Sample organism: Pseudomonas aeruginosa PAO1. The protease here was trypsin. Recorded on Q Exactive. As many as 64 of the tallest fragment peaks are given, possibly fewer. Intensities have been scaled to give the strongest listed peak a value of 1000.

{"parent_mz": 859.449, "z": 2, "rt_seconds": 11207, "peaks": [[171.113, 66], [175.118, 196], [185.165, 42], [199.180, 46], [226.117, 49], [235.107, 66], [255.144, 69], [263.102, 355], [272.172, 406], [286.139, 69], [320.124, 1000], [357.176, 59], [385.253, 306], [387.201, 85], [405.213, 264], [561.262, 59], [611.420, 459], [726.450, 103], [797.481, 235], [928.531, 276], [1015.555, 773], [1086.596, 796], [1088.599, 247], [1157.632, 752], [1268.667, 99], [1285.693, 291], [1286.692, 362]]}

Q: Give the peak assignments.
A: int GL = 171.11; y1 = 175.12; a2 = 235.11; y2-NH3 = 255.14; b2 = 263.10; y2 = 272.17; int DGL = 286.14; b3 = 320.12; y3 = 385.25; b5 = 561.26; y5 = 611.42; y6 = 726.45; y7 = 797.48; y8 = 928.53; y9 = 1015.56; y10 = 1086.60; y11 = 1157.63; y12-NH3 = 1268.67; y12 = 1285.69; y12 13C = 1286.69

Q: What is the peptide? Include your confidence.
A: FDGLQAASMADLILPR
Estimated probability: 99%
Alternative assignments: -

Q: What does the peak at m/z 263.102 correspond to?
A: m/z 263.102 is b2: the first 2 residues (FD), charge 1+.

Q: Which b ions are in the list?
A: b2, b3 and b5.